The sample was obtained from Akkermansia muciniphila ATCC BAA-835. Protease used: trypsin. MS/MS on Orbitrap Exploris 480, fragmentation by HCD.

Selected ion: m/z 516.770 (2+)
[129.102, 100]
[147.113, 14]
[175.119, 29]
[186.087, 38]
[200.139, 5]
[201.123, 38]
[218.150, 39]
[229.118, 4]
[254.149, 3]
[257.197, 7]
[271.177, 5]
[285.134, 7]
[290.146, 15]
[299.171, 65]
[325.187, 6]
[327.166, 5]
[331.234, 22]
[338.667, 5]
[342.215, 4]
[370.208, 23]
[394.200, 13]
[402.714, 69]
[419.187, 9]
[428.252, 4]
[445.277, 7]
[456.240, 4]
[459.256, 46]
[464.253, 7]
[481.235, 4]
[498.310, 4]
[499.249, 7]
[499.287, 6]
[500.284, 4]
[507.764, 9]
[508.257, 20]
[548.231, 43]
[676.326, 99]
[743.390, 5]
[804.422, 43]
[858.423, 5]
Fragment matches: y1 (175.12), y2 (290.15), y3 (419.19), y4 (548.23), y5 (676.33), y5 2+ (338.67), y6 (804.42), y6 2+ (402.71), y7 2+ (459.26), b2 (229.12), b6 (743.39), b7 (858.42), y6-NH3 2+ (394.20), a2 (201.12), prec-H2O 2+ (507.76), prec-NH3 2+ (508.26), int KK (257.20)
Best match: DIKKEEDR [0.99]
Intensity explained: 54%
Backbone bonds with an ion: 7 of 7
Protein match: General substrate transporter (Amuc_0419, B2UNE5)
Residues: 478-485
Species: Akkermansia muciniphila
Observed mass: 1031.525 Da
Order taken from the database: none